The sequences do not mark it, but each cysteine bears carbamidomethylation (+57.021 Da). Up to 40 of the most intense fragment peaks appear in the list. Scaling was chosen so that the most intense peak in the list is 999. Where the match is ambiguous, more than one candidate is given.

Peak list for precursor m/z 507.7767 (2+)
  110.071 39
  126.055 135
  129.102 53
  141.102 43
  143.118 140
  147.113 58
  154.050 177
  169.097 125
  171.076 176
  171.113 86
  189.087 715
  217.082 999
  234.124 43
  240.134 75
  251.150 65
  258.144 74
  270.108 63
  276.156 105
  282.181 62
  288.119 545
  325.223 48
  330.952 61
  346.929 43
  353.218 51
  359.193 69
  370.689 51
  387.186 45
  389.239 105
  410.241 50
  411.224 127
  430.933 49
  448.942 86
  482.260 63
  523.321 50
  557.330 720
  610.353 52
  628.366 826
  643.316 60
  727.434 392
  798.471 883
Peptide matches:
* SEAVAPAIEK (0.99)
Elemental formula: C44H75N11O16
Monoisotopic mass: 1013.5393 Da
Precursor mass error: -0.5 ppm
Matched intensity: 84%
Protein: Large ribosomal subunit protein mL41 (MRPL41, Q8IXM3)
Residues: 93-102
Organism: Homo sapiens
What each peak is: 129.102 is y1-H2O, 141.102 is internal AP-CO, 143.118 is internal AV-CO, 147.113 is y1, 169.097 is internal AP, 171.113 is internal AV, 189.087 is a2, 217.082 is b2, 240.134 is internal APA, 258.144 is y2-H2O, 270.108 is b3-H2O, 276.156 is y2, 282.181 is internal PAI, 288.119 is b3, 353.218 is internal APAI, 359.193 is a4, 387.186 is b4, 389.239 is y3, 411.224 is internal PAIE, 557.330 is y5, 610.353 is y6-H2O, 628.366 is y6, 727.434 is y7, 798.471 is y8

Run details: Biological source: Homo sapiens. The fragmentation method was HCD.